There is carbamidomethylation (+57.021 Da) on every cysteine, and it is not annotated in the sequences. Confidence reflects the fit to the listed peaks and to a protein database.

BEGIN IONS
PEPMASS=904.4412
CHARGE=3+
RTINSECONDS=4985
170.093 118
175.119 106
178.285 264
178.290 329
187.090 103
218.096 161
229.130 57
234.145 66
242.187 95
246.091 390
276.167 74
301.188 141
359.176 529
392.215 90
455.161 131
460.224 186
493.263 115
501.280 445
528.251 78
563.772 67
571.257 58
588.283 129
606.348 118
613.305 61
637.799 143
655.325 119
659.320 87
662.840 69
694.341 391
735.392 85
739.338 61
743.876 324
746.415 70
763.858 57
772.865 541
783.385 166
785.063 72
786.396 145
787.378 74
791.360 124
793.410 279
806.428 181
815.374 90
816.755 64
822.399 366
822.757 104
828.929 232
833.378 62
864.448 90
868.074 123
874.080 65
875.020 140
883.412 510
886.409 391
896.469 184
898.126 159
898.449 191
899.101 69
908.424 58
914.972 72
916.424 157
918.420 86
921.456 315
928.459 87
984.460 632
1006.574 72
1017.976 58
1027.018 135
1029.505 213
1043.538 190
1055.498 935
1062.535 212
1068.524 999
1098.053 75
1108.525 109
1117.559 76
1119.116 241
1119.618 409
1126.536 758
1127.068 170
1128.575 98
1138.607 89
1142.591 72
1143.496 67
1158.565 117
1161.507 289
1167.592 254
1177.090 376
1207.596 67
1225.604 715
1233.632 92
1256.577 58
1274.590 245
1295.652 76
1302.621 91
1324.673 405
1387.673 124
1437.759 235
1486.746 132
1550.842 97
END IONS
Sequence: MGPGQALQLFDGSNQVFDAEITSASK
Confidence: 98%
Modified residues: none
Formula: C117H183N31O41S
Calculated mass: 2710.2908 Da
Mass error: +4.0 ppm
Bond coverage: 16 of 25
Protein match: Ribosomal RNA small subunit methyltransferase E (rsmE, P0AGL7)
Species: Escherichia coli
Precursor neutral mass: 2710.302 Da
Annotation: y2 (234.145) | y4 (392.215) | y5 (493.263) | y6 (606.348) | b7 (655.325) | y7 (735.392) | b8 (783.385) | y8 (806.428) | b9 (896.469) | y17²⁺ (908.424) | y9 (921.456) | b10 (1043.538) | y10 (1068.524) | b11 (1158.565) | y11 (1167.592) | y12 (1295.652) | b13 (1302.621)

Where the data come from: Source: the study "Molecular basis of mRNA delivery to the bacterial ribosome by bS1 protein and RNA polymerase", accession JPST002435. Source organism: Escherichia coli. The digest was prepared with trypsin. Peptides were fragmented with HCD and the spectra were recorded on Orbitrap Fusion Lumos.